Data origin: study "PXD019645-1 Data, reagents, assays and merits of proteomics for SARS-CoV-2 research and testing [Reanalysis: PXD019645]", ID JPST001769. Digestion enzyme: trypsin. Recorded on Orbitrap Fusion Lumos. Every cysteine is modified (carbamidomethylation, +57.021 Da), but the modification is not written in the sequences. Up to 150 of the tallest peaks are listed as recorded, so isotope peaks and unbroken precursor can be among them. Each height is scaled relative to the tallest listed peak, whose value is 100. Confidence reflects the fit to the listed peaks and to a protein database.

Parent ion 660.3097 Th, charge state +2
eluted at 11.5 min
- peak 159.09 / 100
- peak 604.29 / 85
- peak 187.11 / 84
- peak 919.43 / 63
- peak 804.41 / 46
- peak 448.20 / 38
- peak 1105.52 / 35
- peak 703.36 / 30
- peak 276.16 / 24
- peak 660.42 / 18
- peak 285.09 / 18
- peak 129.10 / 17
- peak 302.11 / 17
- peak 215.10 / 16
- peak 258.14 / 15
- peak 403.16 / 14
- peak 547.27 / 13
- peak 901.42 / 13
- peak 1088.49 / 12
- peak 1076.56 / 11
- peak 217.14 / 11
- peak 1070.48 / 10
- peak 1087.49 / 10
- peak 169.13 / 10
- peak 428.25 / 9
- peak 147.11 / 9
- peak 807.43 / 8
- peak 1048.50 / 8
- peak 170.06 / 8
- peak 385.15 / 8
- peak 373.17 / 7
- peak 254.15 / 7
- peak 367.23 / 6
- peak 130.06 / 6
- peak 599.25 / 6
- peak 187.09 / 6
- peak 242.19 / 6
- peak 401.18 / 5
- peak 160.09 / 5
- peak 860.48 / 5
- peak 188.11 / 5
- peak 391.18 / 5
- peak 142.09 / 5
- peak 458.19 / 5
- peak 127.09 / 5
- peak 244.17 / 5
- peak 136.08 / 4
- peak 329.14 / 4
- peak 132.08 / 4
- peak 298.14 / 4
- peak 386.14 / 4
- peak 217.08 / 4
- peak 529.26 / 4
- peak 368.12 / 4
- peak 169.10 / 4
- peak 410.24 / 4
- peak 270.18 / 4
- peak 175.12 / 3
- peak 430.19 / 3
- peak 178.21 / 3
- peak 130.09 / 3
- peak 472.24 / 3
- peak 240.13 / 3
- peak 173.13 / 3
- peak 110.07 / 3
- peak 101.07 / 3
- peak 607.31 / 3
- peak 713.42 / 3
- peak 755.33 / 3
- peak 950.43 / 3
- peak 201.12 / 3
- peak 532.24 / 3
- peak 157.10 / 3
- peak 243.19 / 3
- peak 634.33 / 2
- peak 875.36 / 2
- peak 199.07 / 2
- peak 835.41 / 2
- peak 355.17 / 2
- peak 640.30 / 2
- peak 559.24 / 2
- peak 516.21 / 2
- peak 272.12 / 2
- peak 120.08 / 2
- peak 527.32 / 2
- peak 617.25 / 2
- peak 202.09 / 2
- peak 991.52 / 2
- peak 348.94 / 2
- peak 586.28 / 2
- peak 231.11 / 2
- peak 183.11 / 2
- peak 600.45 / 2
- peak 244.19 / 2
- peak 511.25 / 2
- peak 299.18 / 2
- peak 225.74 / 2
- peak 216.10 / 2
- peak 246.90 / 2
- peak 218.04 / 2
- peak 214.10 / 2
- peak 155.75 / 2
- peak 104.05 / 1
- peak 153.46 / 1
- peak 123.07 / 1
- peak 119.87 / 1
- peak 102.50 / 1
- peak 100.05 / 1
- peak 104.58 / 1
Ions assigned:
147.11	y1
276.16	y2
391.18	y3
448.20	y4
547.27	y5
604.29	y6
703.36	y7
804.41	y8
919.43	y9
1105.52	y10
215.10	b2
401.18	b3
516.21	b4
617.25	b5
129.10	y1-H2O
130.09	y1-NH3
258.14	y2-H2O
373.17	y3-H2O
430.19	y4-H2O
529.26	y5-H2O
586.28	y6-H2O
901.42	y9-H2O
1088.49	y10-NH3
599.25	b5-H2O
755.33	b7-H2O
187.11	a2
157.10	internal VG
173.13	internal TV-CO
183.11	internal TV-H2O
199.07	internal DT-H2O
201.12	internal TV
217.08	internal DT
272.12	internal VGD
302.11	internal WD
329.14	internal GVGD
385.15	internal WDT-H2O
403.16	internal WDT
159.09	immonium W
160.09	immonium W iso1
188.11	a2 iso1
Candidate peptides:
  DVWDTVGVGDEK, probability 99%
Modifications: none | Calculated monoisotopic mass: 1318.6041 Da | Share of listed intensity explained: 71% | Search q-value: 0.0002 | Precursor neutral mass: 1318.605 Da